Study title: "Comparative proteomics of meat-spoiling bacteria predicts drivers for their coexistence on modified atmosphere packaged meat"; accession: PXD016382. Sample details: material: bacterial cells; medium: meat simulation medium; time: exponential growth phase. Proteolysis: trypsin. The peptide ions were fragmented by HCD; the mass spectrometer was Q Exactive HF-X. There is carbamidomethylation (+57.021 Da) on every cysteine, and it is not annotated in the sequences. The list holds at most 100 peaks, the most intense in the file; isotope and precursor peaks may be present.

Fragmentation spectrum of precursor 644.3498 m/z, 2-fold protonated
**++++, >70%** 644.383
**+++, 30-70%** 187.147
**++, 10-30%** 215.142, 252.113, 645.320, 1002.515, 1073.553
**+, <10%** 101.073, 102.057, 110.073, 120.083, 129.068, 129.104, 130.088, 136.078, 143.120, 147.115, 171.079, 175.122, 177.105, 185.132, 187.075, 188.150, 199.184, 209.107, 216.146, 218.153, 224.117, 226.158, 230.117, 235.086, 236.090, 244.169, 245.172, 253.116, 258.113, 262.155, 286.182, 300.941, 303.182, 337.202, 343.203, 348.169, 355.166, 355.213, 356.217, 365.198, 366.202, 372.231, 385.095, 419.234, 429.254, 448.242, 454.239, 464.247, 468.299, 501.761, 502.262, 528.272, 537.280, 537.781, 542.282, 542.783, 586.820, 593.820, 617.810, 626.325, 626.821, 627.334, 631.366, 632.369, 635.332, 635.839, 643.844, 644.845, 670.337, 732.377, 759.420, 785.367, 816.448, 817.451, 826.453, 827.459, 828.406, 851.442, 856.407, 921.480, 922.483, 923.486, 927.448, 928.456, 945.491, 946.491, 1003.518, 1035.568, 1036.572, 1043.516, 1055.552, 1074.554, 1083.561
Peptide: TLAGEGQYLHAK
Confidence: near certain, 99%
Chemical formula: C57H90N16O18 | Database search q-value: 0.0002 | Protein's organism: Brochothrix thermosphacta | Neutral mass: 1286.685 Da | Stretches of unproven order: none
Ion assignments:
a2+	187.147
b2+	215.142
y10+	1073.553
y9+	1002.515
y7+	816.448
y10+ iso1	1074.554
y10++	537.280
y3+	355.213
int(QYLH)	542.282
y2+	218.153
y1-H2O+	129.104
b3+	286.182
y9+ iso1	1003.518
int(AGE)	258.113
y10++ iso1	537.781
y5+	631.366
y1+	147.115
y7+ iso1	817.451
y8+	945.491
y9++	501.761
a2+ iso1	188.150
y4+	468.299
imm. Q	101.073
imm. H	110.073
int(HA)	209.107
int(AG)	129.068
imm. Y	136.078
b2+ iso1	216.146
int(GE)	187.075
y11++	593.820
b4+	343.203
y1-NH3+	130.088
int(LA)	185.132
y8+ iso1	946.491
y6+	759.420
y10-H2O++	528.272
b5-H2O+	454.239
y9++ iso1	502.262
y5+ iso1	632.369
y3+ iso1	356.217
imm. E	102.057
y3-H2O+	337.202
y8-H2O++	464.247